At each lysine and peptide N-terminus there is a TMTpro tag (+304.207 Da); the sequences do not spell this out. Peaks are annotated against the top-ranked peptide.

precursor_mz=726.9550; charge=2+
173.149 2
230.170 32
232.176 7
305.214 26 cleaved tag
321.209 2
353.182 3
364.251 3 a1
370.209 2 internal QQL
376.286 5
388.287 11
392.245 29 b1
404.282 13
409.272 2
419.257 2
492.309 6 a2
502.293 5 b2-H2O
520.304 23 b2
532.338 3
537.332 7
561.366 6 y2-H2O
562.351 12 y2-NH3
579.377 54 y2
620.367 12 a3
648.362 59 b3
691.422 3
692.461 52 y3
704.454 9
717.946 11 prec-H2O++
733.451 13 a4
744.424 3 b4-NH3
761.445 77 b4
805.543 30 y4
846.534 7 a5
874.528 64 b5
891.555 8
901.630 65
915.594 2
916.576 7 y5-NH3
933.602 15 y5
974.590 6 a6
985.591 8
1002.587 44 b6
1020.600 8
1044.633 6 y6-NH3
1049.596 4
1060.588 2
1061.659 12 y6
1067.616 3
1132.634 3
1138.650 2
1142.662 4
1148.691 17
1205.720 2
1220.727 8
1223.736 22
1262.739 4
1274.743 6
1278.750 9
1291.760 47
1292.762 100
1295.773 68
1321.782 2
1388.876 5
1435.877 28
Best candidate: SQQLLQK, 0.99
Theoretical neutral mass: 1451.8957 Da
Bonds covered: 6 of 6
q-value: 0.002
Organism: Mus musculus
Observed mass: 1451.895 Da

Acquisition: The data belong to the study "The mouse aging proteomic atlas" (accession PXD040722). The sample was taken from Mus musculus. The protease used was trypsin. Acquisition instrument: Orbitrap Fusion Lumos.